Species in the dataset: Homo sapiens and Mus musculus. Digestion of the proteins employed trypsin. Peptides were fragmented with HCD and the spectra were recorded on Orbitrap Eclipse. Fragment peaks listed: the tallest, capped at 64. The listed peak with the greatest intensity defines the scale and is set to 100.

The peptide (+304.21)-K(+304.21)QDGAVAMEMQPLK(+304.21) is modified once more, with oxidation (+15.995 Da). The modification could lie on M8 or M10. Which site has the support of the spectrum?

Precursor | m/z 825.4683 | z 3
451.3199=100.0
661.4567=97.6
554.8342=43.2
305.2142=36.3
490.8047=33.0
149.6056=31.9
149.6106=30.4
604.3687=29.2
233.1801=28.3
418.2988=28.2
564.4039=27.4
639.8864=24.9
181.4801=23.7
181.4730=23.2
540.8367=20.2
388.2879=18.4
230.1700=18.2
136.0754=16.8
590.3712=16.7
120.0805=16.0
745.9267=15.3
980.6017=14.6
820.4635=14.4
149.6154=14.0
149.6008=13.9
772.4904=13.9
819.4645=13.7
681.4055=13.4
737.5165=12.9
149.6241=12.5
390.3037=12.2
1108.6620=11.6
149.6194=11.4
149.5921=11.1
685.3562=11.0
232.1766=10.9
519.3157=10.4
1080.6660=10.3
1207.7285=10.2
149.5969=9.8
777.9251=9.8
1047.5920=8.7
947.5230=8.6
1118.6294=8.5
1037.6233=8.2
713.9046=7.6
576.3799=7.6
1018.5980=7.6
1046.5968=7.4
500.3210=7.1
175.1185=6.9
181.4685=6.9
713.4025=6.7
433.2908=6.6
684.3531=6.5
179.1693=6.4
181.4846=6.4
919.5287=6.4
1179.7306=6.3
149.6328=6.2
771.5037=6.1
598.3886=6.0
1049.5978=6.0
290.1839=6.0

The observation of b8^2 at 713.4025, b9^2 at 777.9251 and y6 at 1049.5978 is consistent with M8 and inconsistent with M10. The site turns out to be M8: (+304.21)-K(+304.21)QDGAVAM(+15.99)EMQPLK(+304.21).

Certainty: 0.99
Interpreted peaks: 451.3199 -> y1, 661.4567 -> y3, 554.8342 -> b5^2, 305.2142 -> intact tag, 490.8047 -> b3^2, 604.3687 -> b6^2, 564.4039 -> y2, 639.8864 -> b7^2, 980.6017 -> b3, 772.4904 -> y4-NH3, 819.4645 -> parent-H2O^3, 737.5165 -> b1, 1108.6620 -> b5, 519.3157 -> b4^2, 1080.6660 -> a5, 1207.7285 -> b6, 777.9251 -> b9^2, 1037.6233 -> b4, 713.9046 -> b8^2 13C, 713.4025 -> b8^2, 433.2908 -> b2^2, 1179.7306 -> a6, 771.5037 -> y4-H2O, 1049.5978 -> y6